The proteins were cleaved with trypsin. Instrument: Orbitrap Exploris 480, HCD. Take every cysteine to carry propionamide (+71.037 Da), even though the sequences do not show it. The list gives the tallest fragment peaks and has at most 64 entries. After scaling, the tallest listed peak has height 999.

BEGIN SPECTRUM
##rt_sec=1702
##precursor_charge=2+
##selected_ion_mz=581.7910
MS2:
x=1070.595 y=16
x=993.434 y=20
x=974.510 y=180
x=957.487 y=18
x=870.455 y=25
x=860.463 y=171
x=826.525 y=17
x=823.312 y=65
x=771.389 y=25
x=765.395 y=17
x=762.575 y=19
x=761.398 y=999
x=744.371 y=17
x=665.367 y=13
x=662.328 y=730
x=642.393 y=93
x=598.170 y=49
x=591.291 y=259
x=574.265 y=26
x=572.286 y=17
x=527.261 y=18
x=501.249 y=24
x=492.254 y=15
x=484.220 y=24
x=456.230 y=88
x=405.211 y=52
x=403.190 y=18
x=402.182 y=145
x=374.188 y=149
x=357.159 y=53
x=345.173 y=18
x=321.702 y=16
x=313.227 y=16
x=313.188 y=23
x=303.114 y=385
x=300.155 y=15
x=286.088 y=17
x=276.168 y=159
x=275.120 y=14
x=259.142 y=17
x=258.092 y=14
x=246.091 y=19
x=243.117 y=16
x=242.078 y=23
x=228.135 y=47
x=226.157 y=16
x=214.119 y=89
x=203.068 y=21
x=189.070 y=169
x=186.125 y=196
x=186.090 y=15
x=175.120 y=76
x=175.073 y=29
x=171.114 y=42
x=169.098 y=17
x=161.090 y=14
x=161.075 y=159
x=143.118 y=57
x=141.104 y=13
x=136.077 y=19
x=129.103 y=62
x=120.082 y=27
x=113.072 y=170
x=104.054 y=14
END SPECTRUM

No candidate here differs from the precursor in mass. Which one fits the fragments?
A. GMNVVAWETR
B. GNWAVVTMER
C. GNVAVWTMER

A - GMNVVAWETR. Looking at matched b and y ions, we get 13 for A, 1 for B and 1 for C.

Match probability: 0.99
Ions assigned: 104.054 immonium M | 143.118 int. VA-CO | 161.075 a2 | 171.114 int. VA | 175.120 y1 | 186.125 int. NV-CO | 189.070 b2 | 214.119 int. NV | 246.091 int. MN | 259.142 y2-NH3 | 275.120 a3 | 276.168 y2 | 286.088 b3-NH3 | 303.114 b3 | 313.188 int. NVV | 374.188 a4 | 402.182 b4 | 405.211 y3 | 484.220 b5-NH3 | 501.249 b5 | 572.286 b6 | 574.265 y4-NH3 | 591.291 y4 | 662.328 y5 | 744.371 y6-NH3 | 761.398 y6 | 860.463 y7 | 957.487 y8-NH3 | 974.510 y8